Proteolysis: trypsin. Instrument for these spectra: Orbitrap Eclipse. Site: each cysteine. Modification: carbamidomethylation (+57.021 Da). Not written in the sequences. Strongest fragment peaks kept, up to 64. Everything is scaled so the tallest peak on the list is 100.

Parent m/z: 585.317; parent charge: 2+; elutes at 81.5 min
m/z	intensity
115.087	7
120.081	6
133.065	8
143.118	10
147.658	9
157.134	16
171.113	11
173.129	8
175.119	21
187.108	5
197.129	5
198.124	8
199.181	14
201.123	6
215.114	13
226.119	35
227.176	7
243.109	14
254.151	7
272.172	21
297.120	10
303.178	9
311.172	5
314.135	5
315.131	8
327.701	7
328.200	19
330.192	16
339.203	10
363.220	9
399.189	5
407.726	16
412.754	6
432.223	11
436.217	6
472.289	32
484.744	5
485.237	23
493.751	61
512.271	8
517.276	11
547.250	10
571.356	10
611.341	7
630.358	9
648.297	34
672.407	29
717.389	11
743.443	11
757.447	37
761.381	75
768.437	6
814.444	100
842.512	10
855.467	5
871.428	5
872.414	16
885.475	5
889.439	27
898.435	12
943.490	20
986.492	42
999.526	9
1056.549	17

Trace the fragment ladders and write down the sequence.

The neutral mass of the precursor (m/z 585.317, 2+) is 1168.619 Da.

For the y series, read from the C-terminus and start from water plus a proton (19.018):
y1 175.119: +156.101 = R
y 517.276: +342.157 = a gap, left open
y 630.358: +113.082 = L/I
y 717.389: +87.031 = S
y 814.444: +97.055 = P
y 885.475: +71.031 = A
y 999.526: +114.051 = possibly N, or G + G
y 1056.549: +57.023 = G
Difference between MH+ and the last y ion: 113.08 = L/I

That gives LG<gap 114.051>APSL<gap 342.157>R; these steps do not settle the rest. L is written for L/I.

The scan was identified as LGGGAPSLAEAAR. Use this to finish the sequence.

GG accounts for the 114.051 gap (calc. 114.043).
AEAA accounts for the 342.157 gap (calc. 342.154).
The peptide's calculated mass is 1168.620 Da.

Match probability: 0.99
Identified fragments: 175.119 [y1] | 517.276 [y5] | 630.358 [y6] | 717.389 [y7] | 814.444 [y8] | 407.726 [y8^2+] | 885.475 [y9] | 999.526 [y11] | 1056.549 [y12] | 171.113 [b2] | 143.118 [a2] | 226.119 [internal GAP] | 243.109 [internal GGGA]
Likely interfering peptide: ALPQLTDEQR, 2+, precursor 585.81. Ions: 303.178 [y2] | 432.223 [y3] | 547.250 [y4] | 648.297 [y5] | 761.381 [y6] | 889.439 [y7] | 986.492 [y8]